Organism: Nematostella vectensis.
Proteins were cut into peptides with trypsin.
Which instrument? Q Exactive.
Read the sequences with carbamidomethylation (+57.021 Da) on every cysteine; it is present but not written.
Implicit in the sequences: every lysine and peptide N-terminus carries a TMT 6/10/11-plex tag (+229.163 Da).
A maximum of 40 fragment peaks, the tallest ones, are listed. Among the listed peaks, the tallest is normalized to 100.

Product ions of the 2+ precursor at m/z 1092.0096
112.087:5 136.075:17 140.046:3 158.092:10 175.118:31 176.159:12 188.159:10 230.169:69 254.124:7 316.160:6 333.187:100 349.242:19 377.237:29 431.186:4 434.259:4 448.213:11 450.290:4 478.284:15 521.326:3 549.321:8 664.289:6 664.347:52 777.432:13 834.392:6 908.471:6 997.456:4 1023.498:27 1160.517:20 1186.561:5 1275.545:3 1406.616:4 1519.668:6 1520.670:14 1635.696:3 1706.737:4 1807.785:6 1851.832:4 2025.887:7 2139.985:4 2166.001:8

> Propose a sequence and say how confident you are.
{"FTADLMDYYGISEDGTR": "99%"}

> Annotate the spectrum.
* 112.087 = R-NH3 immonium
* 136.075 = Y immonium
* 158.092 = y(1)-NH3
* 175.118 = y(1)
* 230.169 = whole tag
* 316.160 = y(3)-NH3
* 333.187 = y(3)
* 349.242 = a(1)
* 377.237 = b(1)
* 431.186 = y(4)-NH3
* 448.213 = y(4)
* 450.290 = a(2)
* 478.284 = b(2)
* 521.326 = a(3)
* 549.321 = b(3)
* 664.289 = y(6)
* 664.347 = b(4)
* 777.432 = b(5)
* 834.392 = y(8)
* 908.471 = b(6)
* 997.456 = y(9)
* 1023.498 = b(7)
* 1160.517 = y(10)
* 1186.561 = b(8)
* 1275.545 = y(11)
* 1519.668 = y(13)

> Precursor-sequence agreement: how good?
theoretical_mz=1092.0118; error=-2.1 ppm.

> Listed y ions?
y1, y3, y4, y6, y8, y9, y10, y11 and y13.

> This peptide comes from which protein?
Uncharacterized protein (NEMVEDRAFT_v1g215413, A7SPH4), residues 115 to 131.

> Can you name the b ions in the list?
b1, b2, b3, b4, b5, b6, b7 and b8.